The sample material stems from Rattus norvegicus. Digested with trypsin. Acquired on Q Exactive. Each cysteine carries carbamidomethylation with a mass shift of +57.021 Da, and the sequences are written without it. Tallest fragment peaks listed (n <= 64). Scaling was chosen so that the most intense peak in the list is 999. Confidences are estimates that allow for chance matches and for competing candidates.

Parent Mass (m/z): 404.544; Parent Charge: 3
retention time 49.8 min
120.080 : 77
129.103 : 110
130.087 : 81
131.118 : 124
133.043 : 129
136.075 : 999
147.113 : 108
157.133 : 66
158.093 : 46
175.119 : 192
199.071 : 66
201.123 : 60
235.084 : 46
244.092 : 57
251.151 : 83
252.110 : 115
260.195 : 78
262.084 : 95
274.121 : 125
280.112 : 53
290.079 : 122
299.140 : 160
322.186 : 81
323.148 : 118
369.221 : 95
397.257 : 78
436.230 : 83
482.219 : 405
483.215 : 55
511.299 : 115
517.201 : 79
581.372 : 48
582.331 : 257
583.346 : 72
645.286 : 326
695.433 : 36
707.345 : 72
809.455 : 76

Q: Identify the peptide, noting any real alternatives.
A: LCENIANHLK (prob. 0.99)

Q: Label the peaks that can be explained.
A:
582.331	y5
133.043	imm(C(cam))
274.121	b2
323.148	int(ANH)
511.299	y4
129.103	y1-H2O
147.113	y1
436.230	int(IANH)
130.087	y1-NH3
517.201	b4
260.195	y2
397.257	y3
809.455	y7
695.433	y6

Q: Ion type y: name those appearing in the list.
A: y1, y2, y3, y4, y5, y6 and y7.

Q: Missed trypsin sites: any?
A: No, none.

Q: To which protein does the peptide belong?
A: Catalase (Cat, P04762), residues 459 to 468.